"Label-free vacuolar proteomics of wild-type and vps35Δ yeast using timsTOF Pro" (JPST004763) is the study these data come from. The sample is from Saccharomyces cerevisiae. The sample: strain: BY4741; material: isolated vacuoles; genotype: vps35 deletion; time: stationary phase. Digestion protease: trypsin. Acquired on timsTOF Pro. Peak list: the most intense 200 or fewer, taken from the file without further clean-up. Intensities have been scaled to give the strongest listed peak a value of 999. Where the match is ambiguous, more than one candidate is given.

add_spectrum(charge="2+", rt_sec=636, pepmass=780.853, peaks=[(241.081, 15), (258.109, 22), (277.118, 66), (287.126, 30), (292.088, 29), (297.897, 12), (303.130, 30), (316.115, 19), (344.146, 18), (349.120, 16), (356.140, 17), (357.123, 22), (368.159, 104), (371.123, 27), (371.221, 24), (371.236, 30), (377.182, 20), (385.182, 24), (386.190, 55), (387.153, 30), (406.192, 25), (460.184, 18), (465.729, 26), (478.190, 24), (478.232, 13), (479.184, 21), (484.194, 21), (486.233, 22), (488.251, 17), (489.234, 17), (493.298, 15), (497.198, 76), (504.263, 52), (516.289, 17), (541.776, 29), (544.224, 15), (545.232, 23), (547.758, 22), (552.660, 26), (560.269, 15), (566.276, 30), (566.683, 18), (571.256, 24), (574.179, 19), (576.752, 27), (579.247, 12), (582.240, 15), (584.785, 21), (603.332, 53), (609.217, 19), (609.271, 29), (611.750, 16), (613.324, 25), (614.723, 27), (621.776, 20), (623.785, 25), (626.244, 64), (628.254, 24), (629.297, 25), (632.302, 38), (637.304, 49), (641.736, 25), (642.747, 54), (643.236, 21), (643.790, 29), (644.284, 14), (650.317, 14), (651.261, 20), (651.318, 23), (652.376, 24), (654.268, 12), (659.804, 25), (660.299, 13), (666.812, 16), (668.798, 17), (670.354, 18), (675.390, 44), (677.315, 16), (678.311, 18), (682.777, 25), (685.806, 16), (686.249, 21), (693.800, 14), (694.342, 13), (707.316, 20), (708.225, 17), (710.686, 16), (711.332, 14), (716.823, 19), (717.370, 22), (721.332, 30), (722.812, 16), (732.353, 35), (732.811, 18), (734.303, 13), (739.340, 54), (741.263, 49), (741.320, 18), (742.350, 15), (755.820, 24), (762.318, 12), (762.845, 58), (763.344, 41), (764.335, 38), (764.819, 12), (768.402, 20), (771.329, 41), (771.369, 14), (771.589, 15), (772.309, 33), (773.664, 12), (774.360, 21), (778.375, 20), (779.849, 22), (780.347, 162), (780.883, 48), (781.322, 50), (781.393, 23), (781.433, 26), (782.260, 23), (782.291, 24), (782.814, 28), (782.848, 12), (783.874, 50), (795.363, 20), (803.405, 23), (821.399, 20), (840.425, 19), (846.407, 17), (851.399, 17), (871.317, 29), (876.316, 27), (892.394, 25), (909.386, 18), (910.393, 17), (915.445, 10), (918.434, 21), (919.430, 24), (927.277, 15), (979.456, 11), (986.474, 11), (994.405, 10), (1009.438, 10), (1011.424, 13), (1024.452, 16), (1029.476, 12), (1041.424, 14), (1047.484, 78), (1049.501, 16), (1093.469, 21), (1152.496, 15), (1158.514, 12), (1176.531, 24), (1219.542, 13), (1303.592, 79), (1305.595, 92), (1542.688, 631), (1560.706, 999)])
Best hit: QQQEEDEAVDEIK, strong
Elemental formula: C63H101N17O29
Monoisotopic mass: 1559.6951 Da
Explained intensity: 30%
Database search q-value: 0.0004
Residues whose order the peaks leave open: E7-A8, D10-K13
Explained peaks: 1560.706: precursor, 368.159: b3-NH3, 1047.484: y9, 497.198: b4-NH3, 626.244: b5-NH3, 603.332: y5, 504.263: y4, 741.263: b6-NH3, 371.236: y3-H2O, 643.790: y11-H2O++, 385.182: b3, 1176.531: y10, 919.430: y8 M+1, 803.405: y7, 918.434: y8, 716.823: y12++, 644.284: y11-NH3++, 1029.476: y9-H2O, 1158.514: y10-H2O